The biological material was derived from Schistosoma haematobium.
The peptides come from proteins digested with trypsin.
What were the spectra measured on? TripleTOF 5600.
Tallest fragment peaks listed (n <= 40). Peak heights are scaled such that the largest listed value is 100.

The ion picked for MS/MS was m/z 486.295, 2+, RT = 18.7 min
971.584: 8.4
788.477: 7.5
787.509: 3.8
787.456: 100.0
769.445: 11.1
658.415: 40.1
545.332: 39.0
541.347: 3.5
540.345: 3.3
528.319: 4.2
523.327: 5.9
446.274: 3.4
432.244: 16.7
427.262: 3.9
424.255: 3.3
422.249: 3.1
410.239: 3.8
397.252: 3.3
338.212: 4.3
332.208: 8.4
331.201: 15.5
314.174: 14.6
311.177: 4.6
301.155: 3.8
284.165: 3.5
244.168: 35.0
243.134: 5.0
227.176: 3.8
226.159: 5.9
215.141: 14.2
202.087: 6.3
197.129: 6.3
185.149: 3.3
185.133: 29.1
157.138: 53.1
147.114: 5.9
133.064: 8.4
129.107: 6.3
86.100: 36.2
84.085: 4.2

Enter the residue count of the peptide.
9 residues.

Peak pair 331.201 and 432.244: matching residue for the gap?
The gap equals 101.043 and corresponds to threonine (T), which has a residue mass of 101.048.

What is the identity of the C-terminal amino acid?
Lysine, i.e. K.

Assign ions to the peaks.
147.114 → y1 +K
244.168 → y2 +P
331.201 → y3 +S
432.244 → y4 +T
545.332 → y5 +L
658.415 → y6 +I
787.456 → y7 +E
185.133 → b2 +AI
314.174 → b3 +E
427.262 → b4 +I
540.345 → b5 +L
226.159 → y2-H2O
769.445 → y7-H2O
157.138 → a2
971.584 → precursor
197.129 → internal LT-H2O
215.141 → internal LT
227.176 → internal IL
243.134 → internal IE
86.100 → imm. L/I

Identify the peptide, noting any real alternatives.
AIEILTSPK, probability 0.99